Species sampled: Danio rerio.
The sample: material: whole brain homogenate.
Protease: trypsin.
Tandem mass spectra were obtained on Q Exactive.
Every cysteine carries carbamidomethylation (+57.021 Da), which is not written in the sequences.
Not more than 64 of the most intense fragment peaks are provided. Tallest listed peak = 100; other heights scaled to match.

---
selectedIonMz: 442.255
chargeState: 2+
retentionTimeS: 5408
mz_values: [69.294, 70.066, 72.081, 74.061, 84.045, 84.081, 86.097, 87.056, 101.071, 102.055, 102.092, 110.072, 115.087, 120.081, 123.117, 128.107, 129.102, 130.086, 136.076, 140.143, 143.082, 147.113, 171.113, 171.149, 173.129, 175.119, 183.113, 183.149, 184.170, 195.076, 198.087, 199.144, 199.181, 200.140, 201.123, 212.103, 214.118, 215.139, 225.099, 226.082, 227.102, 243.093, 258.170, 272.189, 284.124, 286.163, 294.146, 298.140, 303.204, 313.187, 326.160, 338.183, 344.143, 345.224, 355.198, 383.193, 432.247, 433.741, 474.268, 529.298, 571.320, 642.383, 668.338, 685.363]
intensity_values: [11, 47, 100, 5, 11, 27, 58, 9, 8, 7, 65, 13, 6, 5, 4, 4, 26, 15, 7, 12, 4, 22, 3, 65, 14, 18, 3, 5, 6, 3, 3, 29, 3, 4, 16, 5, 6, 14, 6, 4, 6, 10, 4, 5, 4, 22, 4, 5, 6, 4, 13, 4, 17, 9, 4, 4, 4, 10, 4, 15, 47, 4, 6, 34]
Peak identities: 175.119 is y1; 345.224 is y3; 474.268 is y4; 571.320 is y5; 286.163 is y5^2; 685.363 is y6; 199.144 is b2; 313.187 is b3; 668.338 is y6-NH3; 171.149 is a2; 433.741 is prec-NH3^2; 171.113 is int(AV); 212.103 is int(NP); 214.118 is int(VN); 227.102 is int(PE); 298.140 is int(PEA); 70.066 is P immonium; 72.081 is V immonium; 84.045 is E-H2O immonium; 87.056 is N immonium; 102.055 is E immonium
Rank 1: VVNPEAVR, 99%
PTMs: none | Calculated mass: 882.4923 Da | Intensity explained: 49% | Cleavages seen: 5 of 7 | Observed mass: 882.495 Da | Residues the ladder does not order: A6-V7